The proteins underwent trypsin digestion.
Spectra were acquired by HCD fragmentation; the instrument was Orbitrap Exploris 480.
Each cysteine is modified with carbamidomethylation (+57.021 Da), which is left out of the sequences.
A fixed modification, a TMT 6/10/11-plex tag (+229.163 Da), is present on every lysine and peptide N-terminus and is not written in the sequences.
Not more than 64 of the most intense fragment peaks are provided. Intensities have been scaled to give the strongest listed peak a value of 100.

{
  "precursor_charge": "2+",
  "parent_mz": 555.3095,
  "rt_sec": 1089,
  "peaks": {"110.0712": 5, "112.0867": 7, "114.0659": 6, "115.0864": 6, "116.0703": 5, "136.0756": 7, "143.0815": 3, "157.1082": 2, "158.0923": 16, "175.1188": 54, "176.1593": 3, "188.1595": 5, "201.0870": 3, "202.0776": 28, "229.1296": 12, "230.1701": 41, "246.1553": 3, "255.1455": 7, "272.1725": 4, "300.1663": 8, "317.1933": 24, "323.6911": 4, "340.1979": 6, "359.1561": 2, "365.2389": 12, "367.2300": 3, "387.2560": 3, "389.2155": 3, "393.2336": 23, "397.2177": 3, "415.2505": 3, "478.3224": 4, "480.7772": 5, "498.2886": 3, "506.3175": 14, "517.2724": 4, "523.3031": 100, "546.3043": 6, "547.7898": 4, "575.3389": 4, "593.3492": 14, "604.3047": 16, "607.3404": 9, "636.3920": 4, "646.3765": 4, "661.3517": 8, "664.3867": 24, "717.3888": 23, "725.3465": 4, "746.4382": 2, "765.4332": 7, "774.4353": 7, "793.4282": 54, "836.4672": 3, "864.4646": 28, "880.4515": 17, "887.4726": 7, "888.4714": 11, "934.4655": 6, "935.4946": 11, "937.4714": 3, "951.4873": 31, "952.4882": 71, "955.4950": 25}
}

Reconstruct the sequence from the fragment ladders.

From precursor m/z 555.3095 and charge 2+, the neutral mass comes to 1108.604 Da.

y series read C-terminus first; origin at water plus a proton (19.018):
y1 175.1188: +156.1010 = R
y2 246.1553: +71.0365 = A
y3 317.1933: +71.0380 = A
y5 517.2724: +200.0791 = possibly A + E (order not shown)
y6 604.3047: +87.0323 = S
y7 717.3888: +113.0841 = L/I
Remaining mass between the last y ion and MH+: 392.22 = Y with the terminal +229.16

Reading from the N-terminal end, the b series starts at a proton (1.007):
b1 393.2336: +392.2263 = Y with the terminal +229.16
b2 506.3175: +113.0839 = L/I
b3 593.3492: +87.0317 = S
b4 664.3867: +71.0375 = A
b5 793.4282: +129.0415 = E
b6 864.4646: +71.0364 = A
b7 935.4946: +71.0300 = A
Beyond the last b ion, up to the whole peptide (MH+, less water): 156.11 = R

Peptide: YISAEAAR | calculated mass: 1108.608 Da. The masses do not tell L from I, so that choice is not read from the ladders.

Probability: 0.99
Explained peaks:
112.0867	immonium R-NH3
115.0864	internal AA-CO
136.0756	immonium Y
143.0815	internal AA
157.1082	y1-H2O
158.0923	y1-NH3
175.1188	y1
201.0870	internal AE
229.1296	y2-NH3
230.1701	tag ion
246.1553	y2
300.1663	y3-NH3
317.1933	y3
359.1561	internal SAEA
365.2389	a1
393.2336	b1
478.3224	a2
506.3175	b2
517.2724	y5
546.3043	precursor-H2O++
575.3389	b3-H2O
593.3492	b3
604.3047	y6
636.3920	a4
646.3765	b4-H2O
664.3867	b4
717.3888	y7
765.4332	a5
793.4282	b5
836.4672	a6
864.4646	b6
935.4946	b7